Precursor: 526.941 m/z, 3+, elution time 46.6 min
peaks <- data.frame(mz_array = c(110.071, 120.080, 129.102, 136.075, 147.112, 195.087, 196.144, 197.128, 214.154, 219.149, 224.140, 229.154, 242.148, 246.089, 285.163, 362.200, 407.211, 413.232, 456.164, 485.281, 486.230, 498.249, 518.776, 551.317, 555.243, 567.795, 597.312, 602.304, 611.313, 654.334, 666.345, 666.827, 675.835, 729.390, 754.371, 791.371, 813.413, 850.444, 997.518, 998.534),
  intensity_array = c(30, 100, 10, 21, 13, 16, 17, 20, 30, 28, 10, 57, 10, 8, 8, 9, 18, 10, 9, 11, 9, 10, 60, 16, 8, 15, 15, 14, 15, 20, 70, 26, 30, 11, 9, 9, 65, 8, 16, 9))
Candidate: FVGHGVGPVFHSEPL - almost certain
Mods: none
Formula: C75H107N19O19
Calculated monoisotopic mass: 1577.7991 Da
Share of listed intensity explained: 48%
Neutral mass: 1577.801 Da
Peak assignments: 229.15 -> y2, 666.83 -> y13(2+), 498.25 -> b5, 597.31 -> b6, 654.33 -> b7, 850.44 -> b9, 997.52 -> b10, 567.80 -> b11(2+), 611.31 -> b12(2+), 675.84 -> b13(2+), 602.30 -> b12-H2O(2+), 219.15 -> a2, 195.09 -> GH internal, 197.13 -> PV internal, 110.07 -> Imm-H, 120.08 -> Imm-F

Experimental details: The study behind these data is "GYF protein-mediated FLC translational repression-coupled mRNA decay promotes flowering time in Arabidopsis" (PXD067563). The sample was taken from Arabidopsis thaliana. For digestion, trypsin was used. The instrument in this experiment was Orbitrap Eclipse; ions were fragmented by HCD.